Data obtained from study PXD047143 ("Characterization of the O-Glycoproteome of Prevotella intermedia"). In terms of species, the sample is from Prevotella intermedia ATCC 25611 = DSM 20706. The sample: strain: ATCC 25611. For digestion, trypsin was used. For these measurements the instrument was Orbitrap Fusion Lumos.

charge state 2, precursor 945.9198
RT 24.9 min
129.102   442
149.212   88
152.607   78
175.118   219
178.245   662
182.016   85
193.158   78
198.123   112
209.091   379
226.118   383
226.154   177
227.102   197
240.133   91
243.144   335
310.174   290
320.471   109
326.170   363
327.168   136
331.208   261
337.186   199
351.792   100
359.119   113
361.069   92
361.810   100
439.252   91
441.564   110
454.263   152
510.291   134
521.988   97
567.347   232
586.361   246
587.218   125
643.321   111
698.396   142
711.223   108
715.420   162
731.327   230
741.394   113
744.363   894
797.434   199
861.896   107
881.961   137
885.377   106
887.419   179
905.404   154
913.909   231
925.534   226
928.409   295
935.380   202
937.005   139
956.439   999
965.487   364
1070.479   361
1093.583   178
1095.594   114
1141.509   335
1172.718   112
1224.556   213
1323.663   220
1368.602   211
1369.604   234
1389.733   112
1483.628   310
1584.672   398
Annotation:
* 175.118 = y_1
* 643.321 = y_5
* 744.363 = y_6
* 956.439 = y_8
* 1070.479 = y_9
* 1141.509 = y_10
* 243.144 = b_2
* 935.380 = b_9
* 1224.556 = y_11-64
* 1368.602 = y_13-64
* 1483.628 = y_14-64
* 1584.672 = y_15-64
* 226.118 = b_2-17
* 327.168 = b_3-17
* 913.909 = precursor-64(2+)
* 1369.604 = y_13-64 M+1
Likeliest peptide: NKTDGSM[Oxidation]ANPDTGYFTR (90%)
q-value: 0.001
Order taken from the database: N1-K2, T3-M7, P10-D11, G13-T16